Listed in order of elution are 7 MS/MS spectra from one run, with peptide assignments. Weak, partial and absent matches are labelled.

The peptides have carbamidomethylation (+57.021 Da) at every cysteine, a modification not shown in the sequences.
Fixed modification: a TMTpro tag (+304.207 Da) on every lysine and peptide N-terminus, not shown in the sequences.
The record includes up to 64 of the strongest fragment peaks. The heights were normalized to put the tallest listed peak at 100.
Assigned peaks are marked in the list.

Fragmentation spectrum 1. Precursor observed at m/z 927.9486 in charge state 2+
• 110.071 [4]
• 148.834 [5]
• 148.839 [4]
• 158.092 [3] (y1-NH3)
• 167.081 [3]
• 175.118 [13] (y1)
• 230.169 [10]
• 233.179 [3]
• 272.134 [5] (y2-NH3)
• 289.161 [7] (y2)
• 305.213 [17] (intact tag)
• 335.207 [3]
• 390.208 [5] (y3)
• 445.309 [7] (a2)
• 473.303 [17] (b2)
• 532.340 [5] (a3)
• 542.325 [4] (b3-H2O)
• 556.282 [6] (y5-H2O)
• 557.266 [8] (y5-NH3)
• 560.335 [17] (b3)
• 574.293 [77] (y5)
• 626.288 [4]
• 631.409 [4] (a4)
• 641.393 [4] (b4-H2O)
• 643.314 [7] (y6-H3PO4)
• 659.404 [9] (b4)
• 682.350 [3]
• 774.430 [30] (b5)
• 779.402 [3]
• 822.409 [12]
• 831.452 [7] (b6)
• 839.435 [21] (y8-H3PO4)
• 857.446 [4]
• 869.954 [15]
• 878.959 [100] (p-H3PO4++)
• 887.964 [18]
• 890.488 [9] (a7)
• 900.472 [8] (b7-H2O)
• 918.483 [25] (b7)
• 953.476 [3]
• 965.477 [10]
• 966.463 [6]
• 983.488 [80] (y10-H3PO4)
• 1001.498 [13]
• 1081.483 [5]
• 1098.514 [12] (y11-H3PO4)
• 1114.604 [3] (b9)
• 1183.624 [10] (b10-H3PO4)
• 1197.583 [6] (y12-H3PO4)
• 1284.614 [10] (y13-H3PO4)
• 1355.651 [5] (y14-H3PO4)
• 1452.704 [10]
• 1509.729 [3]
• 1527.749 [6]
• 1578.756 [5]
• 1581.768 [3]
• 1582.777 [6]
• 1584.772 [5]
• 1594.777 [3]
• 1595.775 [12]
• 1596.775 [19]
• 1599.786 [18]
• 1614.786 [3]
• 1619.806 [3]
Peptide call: PASVDGSPVS[Phospho]PSTNR
Confidence in the match: secure
Explained intensity: 71% | Source protein: Insulin receptor substrate 1 (IRS1, P35568) | Taxon: Homo sapiens | Precursor neutral mass: 1853.883 Da

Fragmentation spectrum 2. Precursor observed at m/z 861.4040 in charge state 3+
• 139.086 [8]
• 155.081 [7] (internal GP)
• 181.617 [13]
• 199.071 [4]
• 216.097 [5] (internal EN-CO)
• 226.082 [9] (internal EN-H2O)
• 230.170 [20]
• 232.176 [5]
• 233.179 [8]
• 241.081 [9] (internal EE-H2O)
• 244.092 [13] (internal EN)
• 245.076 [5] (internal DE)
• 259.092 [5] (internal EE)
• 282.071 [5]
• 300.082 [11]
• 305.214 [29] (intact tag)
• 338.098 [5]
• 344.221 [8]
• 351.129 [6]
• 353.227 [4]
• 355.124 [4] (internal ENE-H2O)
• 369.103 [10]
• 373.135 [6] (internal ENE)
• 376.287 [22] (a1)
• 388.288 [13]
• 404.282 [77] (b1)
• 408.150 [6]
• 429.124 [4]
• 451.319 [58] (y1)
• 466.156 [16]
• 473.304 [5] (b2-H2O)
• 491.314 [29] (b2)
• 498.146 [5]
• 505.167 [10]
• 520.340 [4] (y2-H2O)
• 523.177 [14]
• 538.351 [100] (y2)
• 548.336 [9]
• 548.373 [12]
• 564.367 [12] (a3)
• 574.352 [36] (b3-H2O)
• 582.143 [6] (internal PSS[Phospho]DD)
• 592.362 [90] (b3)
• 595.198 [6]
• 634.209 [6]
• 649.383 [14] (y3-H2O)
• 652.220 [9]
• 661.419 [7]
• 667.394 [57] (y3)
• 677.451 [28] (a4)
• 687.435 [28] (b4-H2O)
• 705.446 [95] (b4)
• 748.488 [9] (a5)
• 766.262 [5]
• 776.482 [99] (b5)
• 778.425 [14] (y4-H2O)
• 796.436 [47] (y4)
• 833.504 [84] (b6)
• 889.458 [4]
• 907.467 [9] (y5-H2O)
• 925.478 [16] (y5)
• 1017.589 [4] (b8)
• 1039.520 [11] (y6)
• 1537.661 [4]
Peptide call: VSTLAGPSS[Phospho]DDENEEESK
Confidence in the match: probable
Also possible: VSTLAGPS[Phospho]SDDENEEESK - outside chance
Explained intensity: 82% | Source protein: E3 ubiquitin-protein ligase HECTD1 (HECTD1, Q9ULT8) | Taxon: Homo sapiens | Precursor neutral mass: 2581.190 Da

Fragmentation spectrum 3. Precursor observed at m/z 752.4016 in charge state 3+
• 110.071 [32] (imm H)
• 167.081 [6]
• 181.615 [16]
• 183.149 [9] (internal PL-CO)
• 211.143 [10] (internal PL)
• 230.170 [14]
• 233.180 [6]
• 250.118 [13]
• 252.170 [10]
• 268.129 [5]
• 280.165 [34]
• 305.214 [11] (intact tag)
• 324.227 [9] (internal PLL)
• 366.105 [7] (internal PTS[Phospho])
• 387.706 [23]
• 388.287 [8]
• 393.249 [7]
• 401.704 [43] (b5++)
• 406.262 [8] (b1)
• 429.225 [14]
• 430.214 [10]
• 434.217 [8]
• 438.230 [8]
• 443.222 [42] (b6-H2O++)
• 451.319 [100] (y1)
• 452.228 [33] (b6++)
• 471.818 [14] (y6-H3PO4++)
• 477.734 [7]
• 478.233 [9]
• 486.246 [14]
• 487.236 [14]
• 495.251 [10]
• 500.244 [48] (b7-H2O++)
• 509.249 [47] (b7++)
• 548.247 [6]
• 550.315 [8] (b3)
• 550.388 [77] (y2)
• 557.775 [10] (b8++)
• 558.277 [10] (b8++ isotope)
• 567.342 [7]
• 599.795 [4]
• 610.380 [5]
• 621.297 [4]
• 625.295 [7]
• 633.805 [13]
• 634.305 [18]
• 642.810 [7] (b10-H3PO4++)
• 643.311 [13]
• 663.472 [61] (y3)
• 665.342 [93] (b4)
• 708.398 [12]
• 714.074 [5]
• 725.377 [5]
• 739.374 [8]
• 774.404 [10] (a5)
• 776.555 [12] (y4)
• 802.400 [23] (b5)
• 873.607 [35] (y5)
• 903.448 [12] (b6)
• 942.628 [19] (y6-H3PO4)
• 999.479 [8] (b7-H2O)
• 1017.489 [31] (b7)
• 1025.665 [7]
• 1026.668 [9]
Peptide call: TGSDHTNPTS[Phospho]PLLVK
Confidence in the match: secure
Explained intensity: 70% | Source protein: RalBP1-associated Eps domain-containing protein 1 (REPS1, Q96D71) | Taxon: Homo sapiens | Precursor neutral mass: 2254.183 Da

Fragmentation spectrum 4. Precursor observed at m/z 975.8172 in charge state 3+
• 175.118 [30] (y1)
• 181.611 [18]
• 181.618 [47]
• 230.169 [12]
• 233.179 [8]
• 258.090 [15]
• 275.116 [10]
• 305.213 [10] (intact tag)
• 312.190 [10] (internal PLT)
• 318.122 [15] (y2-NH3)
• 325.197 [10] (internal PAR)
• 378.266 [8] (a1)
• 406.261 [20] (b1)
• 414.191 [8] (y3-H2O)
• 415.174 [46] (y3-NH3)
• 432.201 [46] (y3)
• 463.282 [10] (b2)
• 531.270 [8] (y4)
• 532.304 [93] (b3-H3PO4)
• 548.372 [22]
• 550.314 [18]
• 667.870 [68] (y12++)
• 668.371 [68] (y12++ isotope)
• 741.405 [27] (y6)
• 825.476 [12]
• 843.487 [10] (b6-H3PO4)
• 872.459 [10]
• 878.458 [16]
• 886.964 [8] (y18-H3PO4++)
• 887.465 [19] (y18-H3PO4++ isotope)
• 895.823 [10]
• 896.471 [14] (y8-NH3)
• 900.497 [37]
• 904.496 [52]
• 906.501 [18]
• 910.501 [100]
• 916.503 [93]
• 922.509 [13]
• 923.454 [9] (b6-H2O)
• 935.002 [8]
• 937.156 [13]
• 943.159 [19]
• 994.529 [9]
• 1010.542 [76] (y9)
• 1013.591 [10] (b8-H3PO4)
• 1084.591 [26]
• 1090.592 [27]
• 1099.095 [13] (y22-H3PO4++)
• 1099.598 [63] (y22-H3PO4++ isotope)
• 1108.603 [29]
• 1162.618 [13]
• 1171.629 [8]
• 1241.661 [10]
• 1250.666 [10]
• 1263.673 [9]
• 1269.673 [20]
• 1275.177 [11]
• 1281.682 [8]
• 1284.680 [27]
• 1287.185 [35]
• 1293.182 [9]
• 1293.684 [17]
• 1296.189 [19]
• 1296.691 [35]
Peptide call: TGS[Phospho]PLTIGPGASS[Phospho]PARPATPLVPCR isolated at M+1
Confidence in the match: favoured
Also possible: TGS[Phospho]PLTIGPGAS[Phospho]SPARPATPLVPCR isolated at M+1 - outside chance; TGSPLT[Phospho]IGPGASS[Phospho]PARPATPLVPCR isolated at M+1 - outside chance
Precursor neutral mass: 2924.430 Da (M+1 peak)

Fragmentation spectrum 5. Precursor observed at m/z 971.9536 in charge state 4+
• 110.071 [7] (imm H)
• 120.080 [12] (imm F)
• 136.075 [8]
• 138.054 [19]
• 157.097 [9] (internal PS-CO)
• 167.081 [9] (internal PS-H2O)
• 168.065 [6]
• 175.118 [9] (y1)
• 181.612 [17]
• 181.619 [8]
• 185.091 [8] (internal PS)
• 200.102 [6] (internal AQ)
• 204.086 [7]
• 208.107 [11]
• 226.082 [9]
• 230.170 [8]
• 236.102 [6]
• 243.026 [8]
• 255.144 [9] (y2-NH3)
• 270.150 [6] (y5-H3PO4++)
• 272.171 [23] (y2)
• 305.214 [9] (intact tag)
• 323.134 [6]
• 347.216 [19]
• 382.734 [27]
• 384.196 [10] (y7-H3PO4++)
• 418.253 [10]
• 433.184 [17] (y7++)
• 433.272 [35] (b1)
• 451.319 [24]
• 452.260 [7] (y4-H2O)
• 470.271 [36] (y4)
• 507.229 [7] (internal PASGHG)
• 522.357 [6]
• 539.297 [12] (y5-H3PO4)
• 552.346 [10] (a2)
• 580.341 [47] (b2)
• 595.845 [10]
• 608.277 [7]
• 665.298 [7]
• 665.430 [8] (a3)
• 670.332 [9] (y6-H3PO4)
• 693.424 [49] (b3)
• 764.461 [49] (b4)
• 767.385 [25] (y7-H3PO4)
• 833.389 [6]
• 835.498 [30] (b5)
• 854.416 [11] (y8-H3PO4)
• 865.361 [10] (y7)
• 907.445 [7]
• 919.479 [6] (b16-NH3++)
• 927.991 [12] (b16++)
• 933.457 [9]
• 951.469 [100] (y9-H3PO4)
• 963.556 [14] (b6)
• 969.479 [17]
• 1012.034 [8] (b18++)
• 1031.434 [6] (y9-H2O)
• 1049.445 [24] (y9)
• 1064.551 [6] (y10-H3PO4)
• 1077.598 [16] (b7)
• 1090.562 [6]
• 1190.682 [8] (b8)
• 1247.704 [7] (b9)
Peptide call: QFIAAQNLGPASGHGTPASS[Phospho]PSSSSLPSPMS[Phospho]PTPR isolated at M+1
Confidence in the match: outside chance
Also possible: QFIAAQNLGPASGHGTPASSPSSSS[Phospho]LPSPMS[Phospho]PTPR isolated at M+1 - outside chance; QFIAAQNLGPASGHGTPASSPSSS[Phospho]SLPSPMS[Phospho]PTPR isolated at M+1 - outside chance; QFIAAQNLGPASGHGTPASSPSS[Phospho]SSLPSPMS[Phospho]PTPR isolated at M+1 - outside chance
Precursor neutral mass: 3883.785 Da (M+1 peak)

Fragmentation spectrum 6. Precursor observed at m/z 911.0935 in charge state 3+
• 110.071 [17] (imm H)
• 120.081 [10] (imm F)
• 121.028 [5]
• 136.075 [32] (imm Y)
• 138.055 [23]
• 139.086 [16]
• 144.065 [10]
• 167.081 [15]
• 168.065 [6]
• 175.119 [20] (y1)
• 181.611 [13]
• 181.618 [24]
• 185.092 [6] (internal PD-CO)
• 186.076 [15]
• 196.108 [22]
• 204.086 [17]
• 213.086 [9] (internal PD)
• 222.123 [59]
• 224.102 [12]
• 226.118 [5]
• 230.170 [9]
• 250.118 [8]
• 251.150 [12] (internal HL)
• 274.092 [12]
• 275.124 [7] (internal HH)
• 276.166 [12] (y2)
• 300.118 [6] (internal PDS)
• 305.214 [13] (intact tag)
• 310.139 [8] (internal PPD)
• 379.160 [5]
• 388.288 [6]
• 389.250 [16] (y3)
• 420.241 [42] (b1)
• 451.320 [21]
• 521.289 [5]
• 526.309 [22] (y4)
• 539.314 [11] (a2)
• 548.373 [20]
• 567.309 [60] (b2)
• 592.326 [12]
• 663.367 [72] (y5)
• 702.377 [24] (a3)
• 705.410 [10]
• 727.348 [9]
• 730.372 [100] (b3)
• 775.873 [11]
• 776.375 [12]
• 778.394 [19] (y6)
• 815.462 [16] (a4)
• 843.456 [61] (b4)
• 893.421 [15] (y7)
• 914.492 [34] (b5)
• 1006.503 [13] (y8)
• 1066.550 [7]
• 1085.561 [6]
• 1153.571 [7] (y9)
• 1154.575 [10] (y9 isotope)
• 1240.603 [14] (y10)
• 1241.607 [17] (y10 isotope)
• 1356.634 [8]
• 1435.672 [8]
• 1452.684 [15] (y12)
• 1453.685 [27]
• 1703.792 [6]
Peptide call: DFYLATS[Phospho]PPDSFLDDHHLTR
Confidence in the match: favoured
Also possible: DFYLAT[Phospho]SPPDSFLDDHHLTR - outside chance
Source protein: 5'-AMP-activated protein kinase catalytic subunit alpha-1 (PRKAA1, Q13131) | Taxon: Homo sapiens | Precursor neutral mass: 2730.259 Da

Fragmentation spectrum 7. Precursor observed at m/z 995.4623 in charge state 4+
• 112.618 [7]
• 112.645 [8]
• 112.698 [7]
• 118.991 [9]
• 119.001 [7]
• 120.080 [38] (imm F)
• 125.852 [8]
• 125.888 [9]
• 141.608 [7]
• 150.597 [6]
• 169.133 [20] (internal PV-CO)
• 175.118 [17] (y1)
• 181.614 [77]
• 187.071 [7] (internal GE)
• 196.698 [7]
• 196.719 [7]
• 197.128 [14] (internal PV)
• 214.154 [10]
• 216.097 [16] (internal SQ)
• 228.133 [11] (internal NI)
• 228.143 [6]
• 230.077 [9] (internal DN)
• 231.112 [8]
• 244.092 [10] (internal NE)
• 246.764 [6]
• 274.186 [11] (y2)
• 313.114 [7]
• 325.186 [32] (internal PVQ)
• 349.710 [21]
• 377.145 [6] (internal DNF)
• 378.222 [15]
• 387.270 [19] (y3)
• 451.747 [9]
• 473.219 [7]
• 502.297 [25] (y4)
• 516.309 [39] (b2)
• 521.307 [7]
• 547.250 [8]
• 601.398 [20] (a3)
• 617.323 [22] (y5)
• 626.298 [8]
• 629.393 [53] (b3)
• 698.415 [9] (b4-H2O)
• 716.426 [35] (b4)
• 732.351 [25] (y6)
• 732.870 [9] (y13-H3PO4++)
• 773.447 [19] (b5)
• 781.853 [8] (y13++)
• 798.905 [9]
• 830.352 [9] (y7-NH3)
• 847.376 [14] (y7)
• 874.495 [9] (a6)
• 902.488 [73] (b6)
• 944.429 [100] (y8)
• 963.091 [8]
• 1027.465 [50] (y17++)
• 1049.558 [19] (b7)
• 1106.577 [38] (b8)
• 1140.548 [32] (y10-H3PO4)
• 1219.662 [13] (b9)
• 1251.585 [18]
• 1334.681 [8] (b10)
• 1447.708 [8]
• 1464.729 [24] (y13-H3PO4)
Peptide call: PNISGEFGLDNFDSQFTNEPVQLT[Phospho]PDDDDIVR
Confidence in the match: secure
Explained intensity: 73% | Source protein: Protein kinase C iota type (PRKCI, P41743) | Taxon: Homo sapiens | Precursor neutral mass: 3977.820 Da

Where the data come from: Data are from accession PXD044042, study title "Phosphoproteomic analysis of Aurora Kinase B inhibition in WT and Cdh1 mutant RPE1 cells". In terms of species, the sample is from Homo sapiens. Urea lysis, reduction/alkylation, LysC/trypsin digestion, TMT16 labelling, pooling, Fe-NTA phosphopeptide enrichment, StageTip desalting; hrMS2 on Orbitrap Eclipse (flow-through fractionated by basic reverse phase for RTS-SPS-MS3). Recorded for this sample: strain: RPE1; material: cells; tmt mix: wild type and Cdh1 mutant, barasertib and untreated. Proteolysis: trypsin. Peptides were fragmented with HCD and the spectra were recorded on Orbitrap Eclipse.